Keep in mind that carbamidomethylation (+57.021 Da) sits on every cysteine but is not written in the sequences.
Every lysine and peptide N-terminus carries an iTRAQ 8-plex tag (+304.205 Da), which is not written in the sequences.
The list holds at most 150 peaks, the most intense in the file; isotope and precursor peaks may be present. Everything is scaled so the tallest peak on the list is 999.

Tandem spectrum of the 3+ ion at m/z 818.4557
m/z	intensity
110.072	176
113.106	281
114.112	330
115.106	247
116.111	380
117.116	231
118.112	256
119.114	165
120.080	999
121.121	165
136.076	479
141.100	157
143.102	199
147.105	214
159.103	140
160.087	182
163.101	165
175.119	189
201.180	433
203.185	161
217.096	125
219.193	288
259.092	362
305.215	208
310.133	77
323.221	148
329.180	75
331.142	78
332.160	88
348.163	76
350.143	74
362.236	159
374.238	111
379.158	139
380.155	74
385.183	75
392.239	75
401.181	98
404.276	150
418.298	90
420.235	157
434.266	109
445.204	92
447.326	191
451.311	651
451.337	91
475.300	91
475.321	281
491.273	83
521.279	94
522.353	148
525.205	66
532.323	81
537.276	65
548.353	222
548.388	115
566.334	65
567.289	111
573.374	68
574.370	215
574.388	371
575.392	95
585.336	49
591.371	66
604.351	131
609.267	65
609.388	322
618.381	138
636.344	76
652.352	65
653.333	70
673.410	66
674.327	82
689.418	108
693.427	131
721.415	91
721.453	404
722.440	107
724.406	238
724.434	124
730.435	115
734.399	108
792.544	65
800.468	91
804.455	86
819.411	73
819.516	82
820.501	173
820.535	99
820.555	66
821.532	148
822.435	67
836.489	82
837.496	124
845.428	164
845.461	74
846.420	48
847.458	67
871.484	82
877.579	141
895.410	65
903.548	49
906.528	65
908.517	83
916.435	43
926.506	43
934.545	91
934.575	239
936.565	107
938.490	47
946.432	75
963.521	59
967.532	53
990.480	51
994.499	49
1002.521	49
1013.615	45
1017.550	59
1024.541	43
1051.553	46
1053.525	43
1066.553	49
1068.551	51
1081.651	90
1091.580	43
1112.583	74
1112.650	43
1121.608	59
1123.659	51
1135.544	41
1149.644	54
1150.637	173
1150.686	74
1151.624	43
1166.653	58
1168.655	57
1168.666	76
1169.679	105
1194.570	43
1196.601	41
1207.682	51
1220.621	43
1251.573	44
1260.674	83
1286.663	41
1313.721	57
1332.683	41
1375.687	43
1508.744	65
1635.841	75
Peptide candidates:
#1 GIVFVGGFSYADVLDSAK [99%]
Modified residues: only the fixed ones
Elemental formula: C100[13C]14H177N25[15N]2O32
Calculated mass: 2452.3463 Da
Precursor mass error: -0.4 ppm
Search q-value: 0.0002
Measured neutral mass: 2452.345 Da
Residues whose order the peaks leave open: Y10-D12
Annotation: y1+ at 451.311 | y2+ at 522.353 | y3+ at 609.388 | y4+ at 724.406 | y5+ at 837.496 | y6+ at 936.565 | b1+ at 362.236 | b2+ at 475.321 | b3+ at 574.388 | b4+ at 721.453 | b5+ at 820.535 | b7+ at 934.575 | b8+ at 1081.651 | b9+ at 1168.666 | y3-H2O+ at 591.371 | b9-H2O+ at 1150.637 | b10-H2O+ at 1313.721 | a2+ at 447.326 | Imm-Y at 136.076 | tag ion at 305.215 | reporter ion at 113.106 | reporter ion at 114.112 | reporter ion at 115.106 | reporter ion at 116.111 | reporter ion at 117.116 | reporter ion at 118.112 | reporter ion at 119.114 | reporter ion at 121.121 | b3+ isotope at 575.392 | b9+ isotope at 1169.679

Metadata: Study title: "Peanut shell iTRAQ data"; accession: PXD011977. The sample is from Arachis hypogaea. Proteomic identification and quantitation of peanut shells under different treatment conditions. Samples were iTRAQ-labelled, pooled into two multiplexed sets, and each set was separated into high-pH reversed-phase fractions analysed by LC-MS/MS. The sample: run type: fraction series; material: shell; extract: high-pH reversed-phase peptide fraction; itraq channels: mixed treatment conditions. Proteolysis was carried out with trypsin. Analysis was carried out on TripleTOF 5600.